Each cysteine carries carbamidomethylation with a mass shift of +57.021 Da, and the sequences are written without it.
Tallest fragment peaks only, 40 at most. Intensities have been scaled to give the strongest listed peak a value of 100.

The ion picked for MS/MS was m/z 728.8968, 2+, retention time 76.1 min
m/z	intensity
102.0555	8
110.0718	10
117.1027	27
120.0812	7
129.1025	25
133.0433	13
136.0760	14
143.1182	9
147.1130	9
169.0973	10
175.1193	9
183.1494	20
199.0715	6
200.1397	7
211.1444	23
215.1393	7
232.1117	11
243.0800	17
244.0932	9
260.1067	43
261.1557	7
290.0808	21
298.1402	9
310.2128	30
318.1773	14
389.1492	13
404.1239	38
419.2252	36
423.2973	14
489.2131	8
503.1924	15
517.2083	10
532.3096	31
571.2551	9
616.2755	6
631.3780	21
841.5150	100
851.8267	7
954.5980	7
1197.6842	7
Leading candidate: VCENIPIVLTGNK, probability 99%
Mods: only the fixed ones
Bonds covered: 10 of 12
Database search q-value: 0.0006
Residues whose order the peaks leave open: V1-C2, P6-I7
Annotated peaks:
y1	147.1130
y2	261.1557
y3	318.1773
y4	419.2252
y5	532.3096
y6	631.3780
y8	841.5150
y9	954.5980
y11	1197.6842
b2	260.1067
b3	389.1492
b4	503.1924
b5	616.2755
y1-18	129.1025
a2	232.1117
int(IP-28)	183.1494
int(IP)	211.1444
int(LT)	215.1393
int(EN)	244.0932
int(CE)	290.0808
int(PIV)	310.2128
int(CEN)	404.1239
int(IPIV)	423.2973
int(CENI)	517.2083
E immonium	102.0555
C(cam) immonium	133.0433

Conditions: Recorded for this sample: organism: Pleuromamma xiphias; material: whole body (single copepod); setting: open ocean, subtropical Atlantic, plankton tow. Proteins were digested with trypsin. Fragmentation by HCD; spectra measured on Q Exactive.